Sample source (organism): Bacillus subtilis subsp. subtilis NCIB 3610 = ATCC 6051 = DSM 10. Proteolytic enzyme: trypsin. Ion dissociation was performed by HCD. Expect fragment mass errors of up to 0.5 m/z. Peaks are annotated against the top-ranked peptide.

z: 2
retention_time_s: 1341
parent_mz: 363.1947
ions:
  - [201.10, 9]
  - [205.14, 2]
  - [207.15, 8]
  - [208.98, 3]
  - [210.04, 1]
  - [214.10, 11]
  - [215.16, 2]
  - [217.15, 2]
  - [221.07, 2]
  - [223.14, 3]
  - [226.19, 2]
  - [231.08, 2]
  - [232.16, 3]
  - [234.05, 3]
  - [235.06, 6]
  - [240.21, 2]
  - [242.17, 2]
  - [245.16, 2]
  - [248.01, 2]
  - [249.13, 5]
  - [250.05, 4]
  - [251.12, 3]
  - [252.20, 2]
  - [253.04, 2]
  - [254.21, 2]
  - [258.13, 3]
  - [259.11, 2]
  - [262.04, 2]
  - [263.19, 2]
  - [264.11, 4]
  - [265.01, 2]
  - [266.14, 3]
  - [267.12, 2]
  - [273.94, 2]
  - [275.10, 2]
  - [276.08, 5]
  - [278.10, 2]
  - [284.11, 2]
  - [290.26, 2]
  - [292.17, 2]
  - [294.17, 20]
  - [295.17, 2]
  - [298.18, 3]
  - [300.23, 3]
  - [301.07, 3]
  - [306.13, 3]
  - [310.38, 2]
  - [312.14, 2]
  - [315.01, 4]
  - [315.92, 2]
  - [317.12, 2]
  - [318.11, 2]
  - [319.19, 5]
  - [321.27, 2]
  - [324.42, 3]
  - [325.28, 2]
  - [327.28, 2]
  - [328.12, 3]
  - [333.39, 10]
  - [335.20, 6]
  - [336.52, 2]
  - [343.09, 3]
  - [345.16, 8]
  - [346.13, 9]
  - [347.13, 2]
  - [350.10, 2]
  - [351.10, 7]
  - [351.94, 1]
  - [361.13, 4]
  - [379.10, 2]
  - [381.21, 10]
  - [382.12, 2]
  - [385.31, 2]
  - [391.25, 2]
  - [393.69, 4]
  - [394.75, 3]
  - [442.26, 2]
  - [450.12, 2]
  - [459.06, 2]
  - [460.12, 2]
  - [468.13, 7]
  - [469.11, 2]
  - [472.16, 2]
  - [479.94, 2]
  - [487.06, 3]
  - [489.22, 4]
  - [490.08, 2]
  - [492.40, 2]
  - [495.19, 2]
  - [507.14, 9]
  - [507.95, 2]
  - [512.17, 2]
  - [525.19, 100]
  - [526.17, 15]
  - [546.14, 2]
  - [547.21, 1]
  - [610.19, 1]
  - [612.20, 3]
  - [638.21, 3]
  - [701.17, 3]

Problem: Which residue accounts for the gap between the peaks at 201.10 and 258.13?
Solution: Gap: 57.03 | Match: glycine (G) | Residue mass: 57.02

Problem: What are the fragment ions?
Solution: y2 at 294.17; y3 at 381.21; y5 at 525.19; b2 at 201.10; b3 at 258.13; b4 at 345.16; y5-18 at 507.14; y3+i at 382.12; y5-18+i at 507.95; y5+i at 526.17

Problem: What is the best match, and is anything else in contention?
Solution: SIGSSFK (confidence 95%)